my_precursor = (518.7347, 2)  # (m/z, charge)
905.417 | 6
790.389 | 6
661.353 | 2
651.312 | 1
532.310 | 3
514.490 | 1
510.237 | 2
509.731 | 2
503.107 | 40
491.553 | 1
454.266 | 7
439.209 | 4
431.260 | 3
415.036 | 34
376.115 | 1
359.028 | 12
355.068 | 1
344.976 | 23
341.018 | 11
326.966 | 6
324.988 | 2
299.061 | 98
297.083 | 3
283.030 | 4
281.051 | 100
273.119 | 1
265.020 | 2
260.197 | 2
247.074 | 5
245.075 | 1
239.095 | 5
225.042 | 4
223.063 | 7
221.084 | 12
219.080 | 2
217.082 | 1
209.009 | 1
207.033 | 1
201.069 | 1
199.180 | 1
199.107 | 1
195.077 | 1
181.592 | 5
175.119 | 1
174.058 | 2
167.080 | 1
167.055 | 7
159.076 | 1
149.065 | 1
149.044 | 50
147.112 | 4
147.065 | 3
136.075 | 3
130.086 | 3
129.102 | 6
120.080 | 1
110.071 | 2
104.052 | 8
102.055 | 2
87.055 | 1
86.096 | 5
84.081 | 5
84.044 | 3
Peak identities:
immonium E-H2O: 84.044
immonium K-NH3: 84.081
immonium L/I: 86.096
immonium N: 87.055
immonium E: 102.055
immonium M: 104.052
y1-H2O: 129.102
y1-NH3: 130.086
y1: 147.112
a2: 219.080
b2: 247.074
y2: 260.197
b3: 376.115
y4: 431.260
parent-H2O 2+: 509.731
y5: 532.310
y6: 661.353
y7: 790.389
y8: 905.417
Potential peptides:
* MDEETGNLK [90%]
Molecular formula: C41H69N11O18S; Calculated monoisotopic mass: 1035.4543 Da; Precursor mass error: +0.6 ppm; Bond coverage: 7 of 8; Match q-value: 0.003; Protein match: Collagen alpha-2(I) chain (COL1A2, P08123); Protein positions: 1279-1287; Observed mass: 1035.455 Da; Peptide ends: one end was not made by the enzyme

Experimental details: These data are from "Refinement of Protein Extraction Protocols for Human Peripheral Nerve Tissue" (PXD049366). Source organism: Homo sapiens. The sample: material: sural nerve tissue, fresh frozen; extract: RIPA buffer then 8 M urea, Bullet Blender; dose: 4700 µg tissue. The protease here was trypsin. Tandem mass spectra were obtained on Orbitrap Eclipse by means of HCD fragmentation.